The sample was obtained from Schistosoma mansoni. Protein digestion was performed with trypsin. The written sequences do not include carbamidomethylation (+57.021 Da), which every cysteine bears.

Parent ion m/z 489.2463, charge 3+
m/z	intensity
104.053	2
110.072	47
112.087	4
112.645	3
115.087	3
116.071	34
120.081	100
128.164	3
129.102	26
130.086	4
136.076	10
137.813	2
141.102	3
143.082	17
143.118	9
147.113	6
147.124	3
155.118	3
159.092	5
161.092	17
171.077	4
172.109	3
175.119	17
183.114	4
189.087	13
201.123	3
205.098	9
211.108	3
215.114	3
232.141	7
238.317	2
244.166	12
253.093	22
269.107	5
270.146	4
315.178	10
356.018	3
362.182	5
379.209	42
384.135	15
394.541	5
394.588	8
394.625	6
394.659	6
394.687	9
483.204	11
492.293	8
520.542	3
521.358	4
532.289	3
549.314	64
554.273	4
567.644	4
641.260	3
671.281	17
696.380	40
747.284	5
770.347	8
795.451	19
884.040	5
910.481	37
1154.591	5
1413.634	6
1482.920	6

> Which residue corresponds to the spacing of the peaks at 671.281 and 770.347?
The match is valine (V): gap 99.066, residue mass 99.068.

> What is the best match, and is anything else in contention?
STVMHDVFGIFGR
Confidence: secure, 99%
Other contenders: nothing close

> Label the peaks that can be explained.
* 175.12 = y1+
* 232.14 = y2+
* 379.21 = y3+
* 492.29 = y4+
* 549.31 = y5+
* 696.38 = y6+
* 795.45 = y7+
* 910.48 = y8+
* 189.09 = b2+
* 671.28 = b6+
* 770.35 = b7+
* 215.11 = y2-NH3+
* 362.18 = y3-NH3+
* 532.29 = y5-NH3+
* 171.08 = b2-H2O+
* 270.15 = b3-H2O+
* 161.09 = a2+
* 183.11 = internal-TV-H2O
* 201.12 = internal-TV
* 205.10 = internal-FG
* 253.09 = internal-HD
* 269.11 = internal-MH
* 384.14 = internal-MHD
* 483.20 = internal-VMHD
* 104.05 = imm(M)
* 110.07 = imm(H)
* 112.09 = imm(R-NH3)
* 120.08 = imm(F)

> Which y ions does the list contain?
y1, y2, y3, y4, y5, y6, y7 and y8.